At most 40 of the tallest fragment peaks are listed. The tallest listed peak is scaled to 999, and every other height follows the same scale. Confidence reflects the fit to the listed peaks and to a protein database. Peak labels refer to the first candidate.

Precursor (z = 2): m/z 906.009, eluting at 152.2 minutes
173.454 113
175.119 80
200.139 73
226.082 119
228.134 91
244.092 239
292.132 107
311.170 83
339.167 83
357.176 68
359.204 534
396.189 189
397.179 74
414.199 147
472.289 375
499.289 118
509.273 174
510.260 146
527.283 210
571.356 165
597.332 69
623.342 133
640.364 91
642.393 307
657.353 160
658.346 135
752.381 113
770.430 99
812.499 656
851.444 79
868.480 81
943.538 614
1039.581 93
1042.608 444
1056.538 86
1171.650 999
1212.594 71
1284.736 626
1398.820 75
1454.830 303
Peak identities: 175.119 = y1 | 200.139 = int(NI-28) | 226.082 = b2-18 | 228.134 = int(NI) | 244.092 = b2 | 339.167 = b3-18 | 357.176 = b3 | 359.204 = y3 | 396.189 = b4-18 | 414.199 = b4 | 472.289 = y4 | 499.289 = a5 | 509.273 = b5-18 | 510.260 = b5-17 | 527.283 = b5 | 571.356 = y5 | 623.342 = b6-17 | 640.364 = b6 | 642.393 = y6 | 752.381 = b7-17 | 812.499 = y8 | 851.444 = b8-17 | 868.480 = b8 | 943.538 = y9 | 1042.608 = y10 | 1056.538 = b10 | 1171.650 = y11 | 1284.736 = y12 | 1454.830 = y14
Peptide call: ENIGLIEVMGLAVLPSR [0.99]
Mods: none; Share of listed intensity explained: 87%; Cleavages seen: 14 of 16; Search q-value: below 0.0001; Order not fixed by the main ion series: E1-N2, P15-S16

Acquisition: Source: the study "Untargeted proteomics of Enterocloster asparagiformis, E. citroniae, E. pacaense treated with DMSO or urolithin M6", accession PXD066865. Experimental condition: material: cell lysate; treatment: vehicle (DMSO); time: 4 h. Peptides were generated by digestion with trypsin. Data acquired on Orbitrap Fusion.